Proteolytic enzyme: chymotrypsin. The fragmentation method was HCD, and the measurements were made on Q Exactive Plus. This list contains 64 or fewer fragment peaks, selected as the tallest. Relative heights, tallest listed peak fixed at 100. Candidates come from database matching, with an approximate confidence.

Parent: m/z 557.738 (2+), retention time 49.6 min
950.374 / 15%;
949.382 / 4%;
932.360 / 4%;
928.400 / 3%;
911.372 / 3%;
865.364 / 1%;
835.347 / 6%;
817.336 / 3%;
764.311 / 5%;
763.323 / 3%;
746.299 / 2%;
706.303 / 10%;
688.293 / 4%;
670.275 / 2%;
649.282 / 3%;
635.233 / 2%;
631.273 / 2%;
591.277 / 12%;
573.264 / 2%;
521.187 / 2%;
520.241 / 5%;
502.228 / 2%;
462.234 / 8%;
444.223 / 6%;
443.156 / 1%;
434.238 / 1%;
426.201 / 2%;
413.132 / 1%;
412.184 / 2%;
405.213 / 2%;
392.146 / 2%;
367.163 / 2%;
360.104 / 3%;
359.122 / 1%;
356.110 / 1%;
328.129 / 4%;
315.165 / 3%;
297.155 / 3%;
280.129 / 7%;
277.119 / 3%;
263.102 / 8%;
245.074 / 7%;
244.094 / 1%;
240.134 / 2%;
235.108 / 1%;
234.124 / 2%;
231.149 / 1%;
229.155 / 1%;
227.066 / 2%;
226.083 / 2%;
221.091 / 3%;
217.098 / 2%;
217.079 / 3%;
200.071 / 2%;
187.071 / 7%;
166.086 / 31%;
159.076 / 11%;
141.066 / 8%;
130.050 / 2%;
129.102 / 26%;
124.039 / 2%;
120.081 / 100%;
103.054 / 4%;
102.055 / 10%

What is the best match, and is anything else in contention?
GEKFEDENF (prob. 0.99)

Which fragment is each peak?
imm E 102.055, imm F 120.081, a2+ 159.076, y1+ 166.086, b2+ 187.071, EN-H2O internal 226.083, EN internal 244.094, y2-NH3+ 263.102, FE internal 277.119, y2+ 280.129, b3-H2O+ 297.155, b3+ 315.165, DEN internal 359.122, y3-NH3+ 392.146, EKF internal 405.213, a4+ 434.238, b4-H2O+ 444.223, b4+ 462.234, KFED internal 520.241, FEDE internal 521.187, b5-H2O+ 573.264, b5+ 591.277, y5-H2O+ 635.233, b6-H2O+ 688.293, b6+ 706.303, b7-H2O+ 817.336, b7+ 835.347, y7-NH3+ 911.372, y7+ 928.400, b8-NH3+ 932.360, b8+ 949.382

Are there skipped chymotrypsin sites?
1: after F4.